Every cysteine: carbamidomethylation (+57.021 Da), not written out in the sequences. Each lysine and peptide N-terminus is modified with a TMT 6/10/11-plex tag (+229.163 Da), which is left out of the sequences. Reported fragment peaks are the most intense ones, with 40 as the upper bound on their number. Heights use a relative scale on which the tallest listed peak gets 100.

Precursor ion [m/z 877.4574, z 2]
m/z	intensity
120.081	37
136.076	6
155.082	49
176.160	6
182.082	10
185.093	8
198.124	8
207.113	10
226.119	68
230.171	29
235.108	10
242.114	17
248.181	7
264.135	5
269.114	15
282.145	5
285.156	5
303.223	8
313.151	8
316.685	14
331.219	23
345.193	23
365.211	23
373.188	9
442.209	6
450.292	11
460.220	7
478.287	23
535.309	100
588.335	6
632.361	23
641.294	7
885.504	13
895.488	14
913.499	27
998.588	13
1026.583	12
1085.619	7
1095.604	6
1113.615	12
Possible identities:
* TFGPPPSLSPGAFSY (0.99)
Modifications: only the fixed ones | Precursor error: +4.4 ppm | Share of listed intensity explained: 86% | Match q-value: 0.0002 | Protein: Peripherin (Prph, P15331) | Residues: 27-41 | Taxon: Mus musculus | Peptide ends: one end was not made by the enzyme
Fragment matches:
535.309,b3
226.119,int(PGA)
155.082,int(GP)
120.081,immonium F
230.171,whole tag
913.499,b7
478.287,b2
632.361,b4
331.219,b1
242.114,int(SPG)
269.114,y2
895.488,b7-H2O
885.504,a7
998.588,a8
1026.583,b8
1113.615,b9
450.292,a2
235.108,int(FS)
182.082,y1
207.113,int(FS-CO)
373.188,int(PGAF)
313.151,int(SPGA)
303.223,a1
185.093,int(PS)
460.220,int(PGAFS)
1085.619,a9
641.294,y6
1095.604,b9-H2O
136.076,immonium Y
282.145,int(PPS)
264.135,int(PPS-H2O)

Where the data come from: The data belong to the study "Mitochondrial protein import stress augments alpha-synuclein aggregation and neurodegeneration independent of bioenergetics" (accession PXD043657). Organism(s): Mus musculus. Sample conditions: material: spinal cord, Triton X-100 insoluble fraction; extract: 0.5% Triton X-100 insoluble fraction. The enzyme used for digestion was trypsin. The mass spectrometer was Orbitrap Fusion Lumos.